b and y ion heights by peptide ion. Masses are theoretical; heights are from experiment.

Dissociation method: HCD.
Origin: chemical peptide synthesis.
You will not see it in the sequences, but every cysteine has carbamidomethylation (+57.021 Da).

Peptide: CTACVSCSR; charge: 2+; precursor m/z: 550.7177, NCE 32
262.086 31 b2
333.123 34 b3
509.214 62 y4
608.282 44 y5
768.313 72 y6
839.350 100 y7

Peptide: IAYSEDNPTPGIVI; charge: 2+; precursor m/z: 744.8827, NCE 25
132.102 19 y1
185.128 10 b2
231.170 100 y2
498.329 64 y5
564.266 15 b5
793.336 22 b7
991.437 51 b9
1145.511 44 b11
1258.595 68 b12
1357.663 13 b13

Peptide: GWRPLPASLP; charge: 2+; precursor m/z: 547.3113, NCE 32
116.071 100 y1
229.155 9 y2
244.108 1 b2
354.203 4 b6^2
389.722 3 b7^2
400.209 7 b3
433.238 8 b8^2
484.277 1 y5
489.780 1 b9^2
610.346 18 b5
778.436 11 b7
865.468 59 b8
978.552 64 b9